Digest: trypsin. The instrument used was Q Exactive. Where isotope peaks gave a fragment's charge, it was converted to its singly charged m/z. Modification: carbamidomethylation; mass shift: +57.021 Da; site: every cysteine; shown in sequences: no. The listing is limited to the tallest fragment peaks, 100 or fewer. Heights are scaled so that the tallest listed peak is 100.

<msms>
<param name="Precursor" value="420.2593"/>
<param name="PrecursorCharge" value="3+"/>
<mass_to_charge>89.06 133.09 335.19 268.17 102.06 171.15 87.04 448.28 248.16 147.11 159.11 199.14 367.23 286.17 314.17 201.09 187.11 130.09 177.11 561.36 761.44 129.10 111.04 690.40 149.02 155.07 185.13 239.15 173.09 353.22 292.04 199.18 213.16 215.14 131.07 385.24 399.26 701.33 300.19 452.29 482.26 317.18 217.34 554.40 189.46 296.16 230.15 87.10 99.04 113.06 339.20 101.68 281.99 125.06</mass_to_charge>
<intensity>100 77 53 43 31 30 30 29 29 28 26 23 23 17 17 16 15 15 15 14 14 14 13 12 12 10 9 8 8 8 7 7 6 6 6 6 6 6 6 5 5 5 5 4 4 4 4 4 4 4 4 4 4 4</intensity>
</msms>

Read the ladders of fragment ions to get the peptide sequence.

The precursor has m/z 420.2593 and charge 3+, which gives a neutral mass of 1257.756 Da.

Stepping through the y ions from the C-terminus, beginning from water plus a proton (19.018):
y1 147.11: +128.09 = K
y2 248.16: +101.05 = T
y3 335.19: +87.03 = S
y4 448.28: +113.09 = L/I
y5 561.36: +113.08 = L/I
y6 690.40: +129.04 = E
y7 761.44: +71.04 = A
From the final y ion to the whole peptide (MH+): 497.32 = a gap that this step does not resolve

b ladder (N-terminus first), start = proton (1.007):
b2 199.14: +198.13 = tentatively V + V
b3 286.17: +87.03 = S
b4 385.24: +99.07 = V

Between the cleavages of b 385.24 and y 761.44, by the precursor mass: 113.09 = L/I

Combined: [198.13]SVLAELLSTK. These steps give only the mass of each gap. I and L are not distinguished.

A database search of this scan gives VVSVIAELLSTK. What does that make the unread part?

198.13: VV, 198.137 by calculation
Its calculated mass is 1257.754 Da, and the precursor gives 1257.756.

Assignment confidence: high, 99%
What each peak is:
* 147.11 = y1
* 248.16 = y2
* 335.19 = y3
* 448.28 = y4
* 561.36 = y5
* 690.40 = y6
* 761.44 = y7
* 199.14 = b2
* 286.17 = b3
* 385.24 = b4
* 129.10 = y1-H2O
* 130.09 = y1-NH3
* 230.15 = y2-H2O
* 317.18 = y3-H2O
* 268.17 = b3-H2O
* 367.23 = b4-H2O
* 171.15 = a2
* 159.11 = int(VS-CO)
* 173.09 = int(AE-CO)
* 185.13 = int(IA)
* 187.11 = int(VS)
* 201.09 = int(AE)
* 213.16 = int(VI)
* 296.16 = int(IAE-H2O)
* 300.19 = int(SVI)
* 314.17 = int(IAE)
* 399.26 = int(VSVI)
* 102.06 = Imm-E